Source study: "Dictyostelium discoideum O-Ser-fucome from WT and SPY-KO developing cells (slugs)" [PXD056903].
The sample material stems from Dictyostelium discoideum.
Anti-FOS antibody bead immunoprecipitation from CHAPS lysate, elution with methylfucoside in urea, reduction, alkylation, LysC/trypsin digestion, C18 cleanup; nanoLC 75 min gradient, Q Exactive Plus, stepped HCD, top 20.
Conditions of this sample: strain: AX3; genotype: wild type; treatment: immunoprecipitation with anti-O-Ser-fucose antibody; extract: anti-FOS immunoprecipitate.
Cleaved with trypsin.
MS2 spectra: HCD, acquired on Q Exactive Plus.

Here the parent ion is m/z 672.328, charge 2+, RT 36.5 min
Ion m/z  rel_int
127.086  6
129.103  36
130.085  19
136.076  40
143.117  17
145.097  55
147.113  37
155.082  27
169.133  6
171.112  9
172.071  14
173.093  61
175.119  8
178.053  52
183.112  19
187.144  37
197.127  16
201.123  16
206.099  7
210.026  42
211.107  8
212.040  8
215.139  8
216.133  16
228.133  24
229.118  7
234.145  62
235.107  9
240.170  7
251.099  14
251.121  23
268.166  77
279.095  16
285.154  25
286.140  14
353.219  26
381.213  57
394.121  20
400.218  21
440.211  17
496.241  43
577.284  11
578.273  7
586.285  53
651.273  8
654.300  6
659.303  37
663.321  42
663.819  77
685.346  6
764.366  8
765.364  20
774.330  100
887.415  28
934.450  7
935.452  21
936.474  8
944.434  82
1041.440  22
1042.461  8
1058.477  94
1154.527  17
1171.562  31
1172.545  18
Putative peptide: ATLNGLDYDFSK
ID confidence: 99%
Could also be: none close
Modifications: none; Formula: C60H90N14O21; Monoisotopic mass: 1342.6405 Da; Bond coverage: 10 of 11; From protein: MRH domain-containing protein (DDB_G0275195, Q553Z2); Position in protein: 33-44
What each peak is:
  147.113 y1
  234.145 y2
  381.213 y3
  496.241 y4
  659.303 y5
  774.330 y6
  887.415 y7
  944.434 y8
  1058.477 y9
  1171.562 y10
  586.285 y10(2+)
  173.093 b2
  400.218 b4
  685.346 b7
  129.103 y1-H2O
  130.085 y1-NH3
  216.133 y2-H2O
  1154.527 y10-NH3
  577.284 y10-H2O(2+)
  155.082 b2-H2O
  268.166 b3-H2O
  440.211 b5-NH3
  145.097 a2
  663.321 precursor-H2O(2+)
  663.819 precursor-NH3(2+)
  143.117 GL-CO internal
  171.112 GL internal
  172.071 NG internal
  187.144 TL-CO internal
  197.127 TL-H2O internal
  201.123 LD-CO internal
  215.139 TL internal
  228.133 LN internal
  229.118 LD internal
  235.107 FS internal
  285.154 LNG internal
  286.140 GLD internal
  394.121 DYD internal
  136.076 Y immonium